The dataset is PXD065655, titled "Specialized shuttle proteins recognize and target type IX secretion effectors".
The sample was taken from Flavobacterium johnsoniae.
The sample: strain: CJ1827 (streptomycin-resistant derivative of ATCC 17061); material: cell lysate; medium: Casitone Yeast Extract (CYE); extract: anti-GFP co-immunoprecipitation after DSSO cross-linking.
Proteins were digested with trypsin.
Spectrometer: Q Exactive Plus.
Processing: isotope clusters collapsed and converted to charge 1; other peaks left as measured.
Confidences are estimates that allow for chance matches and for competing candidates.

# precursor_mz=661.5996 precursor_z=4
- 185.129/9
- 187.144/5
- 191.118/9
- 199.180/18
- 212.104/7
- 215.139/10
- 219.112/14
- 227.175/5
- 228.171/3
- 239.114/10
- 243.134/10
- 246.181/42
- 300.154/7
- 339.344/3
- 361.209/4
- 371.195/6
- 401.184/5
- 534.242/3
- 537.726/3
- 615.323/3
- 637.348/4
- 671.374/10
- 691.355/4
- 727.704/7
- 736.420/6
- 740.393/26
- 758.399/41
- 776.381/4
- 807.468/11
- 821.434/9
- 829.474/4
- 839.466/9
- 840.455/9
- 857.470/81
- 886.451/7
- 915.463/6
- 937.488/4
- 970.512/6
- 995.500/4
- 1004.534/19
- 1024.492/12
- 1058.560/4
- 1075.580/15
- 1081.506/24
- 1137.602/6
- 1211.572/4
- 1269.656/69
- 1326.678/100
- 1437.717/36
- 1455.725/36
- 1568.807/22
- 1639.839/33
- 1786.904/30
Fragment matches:
y2+	246.181
y3+	361.209
y5+	637.348
y6+	736.420
y7+	807.468
y9+	1058.560
y11+	1269.656
y12+	1455.725
y13+	1568.807
y14+	1639.839
y15+	1786.904
b2+	228.171
b6+	671.374
b7+	758.399
b8+	857.470
b9+	1004.534
b10+	1075.580
y12-H2O+	1437.717
y13-NH3++	776.381
b7-H2O+	740.393
b7-NH3++	371.195
b8-H2O+	839.466
b8-NH3+	840.455
b18-NH3++	995.500
a8+	829.474
int(AI)	185.129
int(FA-CO)	191.118
int(PN)	212.104
int(FA)	219.112
int(IE(cam))	300.154
int(PNNHA)	534.242
Likeliest peptide: KVQLSDSVFAIE(cam)PNNHAVYLDVK
Probability: 40%
Could also be: KVQLSDSVFAIEPNNH(cam)AVYLDVK - 30%
The fragments leave the site open.